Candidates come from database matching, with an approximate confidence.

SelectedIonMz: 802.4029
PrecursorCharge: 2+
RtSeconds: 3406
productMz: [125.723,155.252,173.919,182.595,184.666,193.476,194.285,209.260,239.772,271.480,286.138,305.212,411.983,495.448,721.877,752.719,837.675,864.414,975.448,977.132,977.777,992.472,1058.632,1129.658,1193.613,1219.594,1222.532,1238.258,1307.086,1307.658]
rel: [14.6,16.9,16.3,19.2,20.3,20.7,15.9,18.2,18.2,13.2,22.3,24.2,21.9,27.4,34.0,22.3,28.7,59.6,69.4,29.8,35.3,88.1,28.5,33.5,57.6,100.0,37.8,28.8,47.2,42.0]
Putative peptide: GIDVNIQEMDIASAK [90%]
Matched intensity: 34%; Backbone bonds with an ion: 4 of 14; Measured neutral mass: 1602.791 Da; Residues the ladder does not order: G1-D3, N5-I6, E8-K15
Fragment annotation: 864.414 is y8; 992.472 is y9; 1219.594 is y11; 286.138 is b3; 975.448 is y9-NH3

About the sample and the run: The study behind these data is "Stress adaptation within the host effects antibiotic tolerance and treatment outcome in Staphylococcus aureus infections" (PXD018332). Species: Staphylococcus aureus. The sample: extract: insoluble protein fraction, trypsin digest. The protease here was trypsin. Mass spectrometer: Q Exactive.